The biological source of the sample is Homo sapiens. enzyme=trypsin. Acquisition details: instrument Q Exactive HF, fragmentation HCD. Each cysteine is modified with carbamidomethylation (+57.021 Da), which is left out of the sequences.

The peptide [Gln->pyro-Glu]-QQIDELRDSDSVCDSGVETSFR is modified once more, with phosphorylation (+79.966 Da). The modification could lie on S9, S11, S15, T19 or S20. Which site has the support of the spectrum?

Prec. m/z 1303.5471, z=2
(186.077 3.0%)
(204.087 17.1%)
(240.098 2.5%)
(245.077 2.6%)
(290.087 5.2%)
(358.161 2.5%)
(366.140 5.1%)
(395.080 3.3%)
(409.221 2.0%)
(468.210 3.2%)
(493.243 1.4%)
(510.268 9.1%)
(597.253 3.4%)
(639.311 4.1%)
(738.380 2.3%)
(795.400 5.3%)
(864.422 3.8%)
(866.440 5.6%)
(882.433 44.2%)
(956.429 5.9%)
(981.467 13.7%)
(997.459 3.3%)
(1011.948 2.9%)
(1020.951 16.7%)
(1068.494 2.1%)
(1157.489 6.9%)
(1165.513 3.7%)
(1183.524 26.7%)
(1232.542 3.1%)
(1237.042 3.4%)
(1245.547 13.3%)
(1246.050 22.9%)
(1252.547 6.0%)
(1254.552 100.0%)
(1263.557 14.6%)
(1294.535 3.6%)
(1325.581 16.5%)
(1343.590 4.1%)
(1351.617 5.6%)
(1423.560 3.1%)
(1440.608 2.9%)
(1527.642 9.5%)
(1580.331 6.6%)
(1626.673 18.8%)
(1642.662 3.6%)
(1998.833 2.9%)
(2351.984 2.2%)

Fits S11, not S9: b(9) at 1068.494, b(10) at 1183.524 and y(12) at 1423.560. For y(8) at 882.433, y(9) at 997.459 and y(10) at 1157.489, S11 gives a match and placement on S15 gives none. A fit to y(4) at 510.268, y(8) at 882.433 and y(10) at 1157.489 is obtained with S11 and not with T19. Result: site S11, [Gln->pyro-Glu]-QQIDELRDSDS[Phospho]VCDSGVETSFR.

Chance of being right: 99%
Matched peaks: 240.10 = b(2), 245.08 = int. DE, 358.16 = int. IDE, 409.22 = y(3), 468.21 = b(4), 493.24 = y(4)-17, 510.27 = y(4), 597.25 = b(5), 639.31 = y(5), 738.38 = y(6), 795.40 = y(7), 864.42 = y(8)-18, 866.44 = b(7), 882.43 = y(8), 956.43 = y(17)-98^2+, 981.47 = b(8), 997.46 = y(9), 1020.95 = y(18)-98^2+, 1068.49 = b(9), 1157.49 = y(10), 1165.51 = b(10)-18, 1183.52 = b(10), 1252.55 = b(11)-98, 1254.55 = precursor-98^2+, 1294.54 = precursor-18^2+, 1325.58 = y(12)-98, 1351.62 = b(12)-98, 1423.56 = y(12), 1440.61 = y(13)-98, 1527.64 = y(14)-98, 1626.67 = b(14)-98, 1642.66 = y(15)-98, 1998.83 = b(18)-98